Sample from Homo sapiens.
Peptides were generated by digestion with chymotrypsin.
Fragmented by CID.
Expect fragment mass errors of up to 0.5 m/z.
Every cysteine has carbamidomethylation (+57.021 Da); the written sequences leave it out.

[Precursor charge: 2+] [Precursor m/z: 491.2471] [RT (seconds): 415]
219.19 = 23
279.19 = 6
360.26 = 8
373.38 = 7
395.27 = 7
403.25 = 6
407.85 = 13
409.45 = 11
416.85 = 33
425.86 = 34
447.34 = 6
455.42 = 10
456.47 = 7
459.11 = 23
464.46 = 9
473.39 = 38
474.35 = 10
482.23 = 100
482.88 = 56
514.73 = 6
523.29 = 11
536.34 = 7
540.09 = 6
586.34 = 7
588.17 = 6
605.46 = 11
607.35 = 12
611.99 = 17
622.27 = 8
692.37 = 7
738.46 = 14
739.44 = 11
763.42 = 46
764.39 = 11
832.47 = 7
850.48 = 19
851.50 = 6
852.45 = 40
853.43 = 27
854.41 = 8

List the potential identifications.
SGSKSGTSASL [secure]

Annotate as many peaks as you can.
{"219.19": "y_2", "360.26": "b_4", "425.86": "b_10++", "447.34": "b_5", "482.23": "precursor-H2O++", "605.46": "b_7", "622.27": "y_7", "692.37": "b_8", "763.42": "b_9", "764.39": "b_9 isotope", "832.47": "b_10-H2O", "850.48": "b_10", "851.50": "b_10 isotope"}

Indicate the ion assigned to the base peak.
m/z 482.23: precursor-H2O++, the whole peptide after loss of water.

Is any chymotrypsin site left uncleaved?
None present.

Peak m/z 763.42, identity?
The peak at m/z 763.42 belongs to b_9, i.e. the first 9 residues (SGSKSGTSA), charge 1+.

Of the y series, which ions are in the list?
y2 and y7.